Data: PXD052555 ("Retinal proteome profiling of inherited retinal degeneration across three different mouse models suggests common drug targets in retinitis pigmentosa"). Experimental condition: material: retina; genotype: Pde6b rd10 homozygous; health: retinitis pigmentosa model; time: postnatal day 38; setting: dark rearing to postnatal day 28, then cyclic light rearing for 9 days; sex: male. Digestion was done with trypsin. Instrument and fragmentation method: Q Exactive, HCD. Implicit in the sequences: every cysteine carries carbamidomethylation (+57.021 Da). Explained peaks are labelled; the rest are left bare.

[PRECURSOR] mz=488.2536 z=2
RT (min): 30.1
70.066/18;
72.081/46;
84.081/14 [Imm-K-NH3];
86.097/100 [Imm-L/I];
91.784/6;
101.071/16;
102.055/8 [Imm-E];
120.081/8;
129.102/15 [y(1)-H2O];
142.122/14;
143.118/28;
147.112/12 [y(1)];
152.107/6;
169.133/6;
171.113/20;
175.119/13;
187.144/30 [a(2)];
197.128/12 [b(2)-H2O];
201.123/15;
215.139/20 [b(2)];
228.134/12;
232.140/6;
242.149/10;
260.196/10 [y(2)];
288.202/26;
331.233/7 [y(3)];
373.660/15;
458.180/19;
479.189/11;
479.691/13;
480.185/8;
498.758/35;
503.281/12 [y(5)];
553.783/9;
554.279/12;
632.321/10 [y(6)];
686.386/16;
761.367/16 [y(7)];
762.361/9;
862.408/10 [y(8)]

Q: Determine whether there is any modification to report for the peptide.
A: No reportable modification.

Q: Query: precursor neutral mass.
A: That works out to 974.493 Da: (m/z − 1.00728) × 2.

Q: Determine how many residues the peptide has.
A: Length: 9 residues.

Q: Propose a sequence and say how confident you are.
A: {"LTEEGDALK": 0.99}

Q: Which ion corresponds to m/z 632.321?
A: m/z 632.321 is identified as y(6), representing the last 6 residues (EGDALK), charge 1+.

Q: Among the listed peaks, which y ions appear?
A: y1, y2, y3, y5, y6, y7 and y8.